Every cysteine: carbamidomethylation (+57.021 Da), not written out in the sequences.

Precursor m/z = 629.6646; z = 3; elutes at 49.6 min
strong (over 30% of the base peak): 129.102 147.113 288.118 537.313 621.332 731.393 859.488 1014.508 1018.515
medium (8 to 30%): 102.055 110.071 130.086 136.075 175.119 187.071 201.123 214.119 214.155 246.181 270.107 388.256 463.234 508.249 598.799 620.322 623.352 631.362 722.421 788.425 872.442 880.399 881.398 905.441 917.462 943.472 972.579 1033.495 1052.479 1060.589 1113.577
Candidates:
  LGIHGSPTCELVYKNAK [good, 90%]
Mods: only the fixed ones | Elemental formula: C83H135N23O25S | Theoretical neutral mass: 1885.9720 Da | Precursor error: -0.0 ppm | Bonds covered: 4 of 16 | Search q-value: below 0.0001 | Observed mass: 1885.972 Da | Order not fixed by the main ion series: L1-E10, Y13-A16
Fragment annotation:
- 147.113: y1
- 623.352: y5
- 722.421: y6
- 1052.479: b10
- 129.102: y1-H2O
- 130.086: y1-NH3
- 201.123: y2-NH3
- 905.441: b9-H2O
- 102.055: Imm-E
- 110.071: Imm-H
- 136.075: Imm-Y
Probably mixed in: GETIKDLDAAVK, charge 2, m/z 630.34; its peaks: b2 187.071, y2 246.181, b3 288.118, y4 388.256, y7 731.393, y8 859.488, b8 872.442, b9 943.472, b10 1014.508, b11 1113.577

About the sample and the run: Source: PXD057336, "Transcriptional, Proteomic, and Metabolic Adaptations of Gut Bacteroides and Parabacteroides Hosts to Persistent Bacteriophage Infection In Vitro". enzyme=trypsin. Tandem mass spectra were obtained on Orbitrap Exploris 480 by means of HCD fragmentation.